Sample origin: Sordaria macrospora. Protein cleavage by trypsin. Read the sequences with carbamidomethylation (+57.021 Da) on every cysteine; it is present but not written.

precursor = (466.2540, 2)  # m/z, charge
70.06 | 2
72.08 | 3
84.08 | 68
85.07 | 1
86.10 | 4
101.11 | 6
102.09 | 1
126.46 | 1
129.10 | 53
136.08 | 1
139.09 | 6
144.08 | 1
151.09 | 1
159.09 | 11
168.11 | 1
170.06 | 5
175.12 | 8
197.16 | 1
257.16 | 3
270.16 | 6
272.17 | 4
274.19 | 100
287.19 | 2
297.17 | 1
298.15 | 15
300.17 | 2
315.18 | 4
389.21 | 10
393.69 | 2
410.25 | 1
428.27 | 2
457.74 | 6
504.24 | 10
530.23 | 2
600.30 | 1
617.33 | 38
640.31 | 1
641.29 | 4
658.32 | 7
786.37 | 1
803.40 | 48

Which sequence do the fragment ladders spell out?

The 2+ precursor ion, m/z 466.2540, has neutral mass 930.493 Da.

y ladder from the C-terminus, baseline water + proton = 19.018:
y1 175.12: +156.10 = R
y2 274.19: +99.07 = V
y3 389.21: +115.02 = D
y4 504.24: +115.03 = D
y5 617.33: +113.09 = L/I
y6 803.40: +186.07 = W
Last y -> MH+ (whole peptide): 128.10 = K

b series read N-terminus first; origin at a proton (1.007):
b2 315.18: +314.17 = a gap, perhaps K + W
b3 428.27: +113.09 = L/I
b5 658.32: +230.05 = a mass that would fit D + D
Subtract the last b ion from the whole peptide (MH+, less water): 255.17 = a gap, perhaps R + V

Calculated mass 930.492 Da; matched peptide KWIDDVR. The ladders do not distinguish L from I.

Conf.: 99%
Ions assigned: 72.08 = imm V | 84.08 = imm K-NH3 | 86.10 = imm L/I | 101.11 = a1 | 159.09 = imm W | 175.12 = y1 | 257.16 = y2-NH3 | 272.17 = int WI-CO | 274.19 = y2 | 287.19 = a2 | 297.17 = b2-H2O | 298.15 = b2-NH3 | 300.17 = int WI | 315.18 = b2 | 389.21 = y3 | 393.69 = y6-NH3++ | 410.25 = b3-H2O | 428.27 = b3 | 457.74 = precursor-NH3++ | 504.24 = y4 | 600.30 = y5-NH3 | 617.33 = y5 | 640.31 = b5-H2O | 641.29 = b5-NH3 | 658.32 = b5 | 803.40 = y6